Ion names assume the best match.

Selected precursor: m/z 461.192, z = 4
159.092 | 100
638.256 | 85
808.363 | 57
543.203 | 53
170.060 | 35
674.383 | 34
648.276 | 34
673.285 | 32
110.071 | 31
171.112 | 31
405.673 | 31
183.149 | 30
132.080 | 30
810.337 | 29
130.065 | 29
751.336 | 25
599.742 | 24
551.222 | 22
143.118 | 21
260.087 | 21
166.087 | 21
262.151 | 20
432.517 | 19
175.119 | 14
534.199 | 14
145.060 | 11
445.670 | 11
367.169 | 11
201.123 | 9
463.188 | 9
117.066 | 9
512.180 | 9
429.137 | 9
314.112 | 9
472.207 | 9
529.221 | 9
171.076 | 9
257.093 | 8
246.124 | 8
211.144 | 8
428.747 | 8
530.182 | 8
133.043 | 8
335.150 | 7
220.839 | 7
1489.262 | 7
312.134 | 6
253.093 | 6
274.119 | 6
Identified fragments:
H immonium 110.07
internal SG-CO 117.07
C(cam) immonium 133.04
internal SG 145.06
W immonium 159.09
y_1 175.12
internal PI-CO 183.15
internal PI 211.14
a_2 246.12
internal DH 253.09
internal SGD 260.09
b_2 274.12
y_2 335.15
y_7++ 405.67
y_11+++ 432.52
y_8++ 463.19
y_3 472.21
y_4 529.22
y_9-H2O++ 534.20
y_9++ 543.20
y_10++ 599.74
y_11++ 648.28
y_6 673.29
y_7 810.34
Plausible peptides:
- WSGDTPIC(cam)DHGSGHC(cam)R 0.99
Calculated mass: 1840.7370 Da; Bonds covered: 11 of 15; Protein match: C3/C5 convertase (LOC106569366, A0ABM3CUK0); Taxon: Salmo salar; Order not shown by the fragments: W1-S2, G3-T5, G11-S12
Probable second peptide in the scan: LGLSC(cam)ESR, 2+, precursor 461.23. Ions: b_2 171.11, y_2 262.15, y_4 551.22, y_5 638.26, y_6 751.34, y_7 808.36

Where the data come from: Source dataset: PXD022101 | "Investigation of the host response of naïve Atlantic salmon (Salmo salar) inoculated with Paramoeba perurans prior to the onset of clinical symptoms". Taxonomy: Salmo salar. Sample conditions: material: blood serum. Proteolysis was carried out with trypsin. MS instrument: Q Exactive | fragmentation: HCD.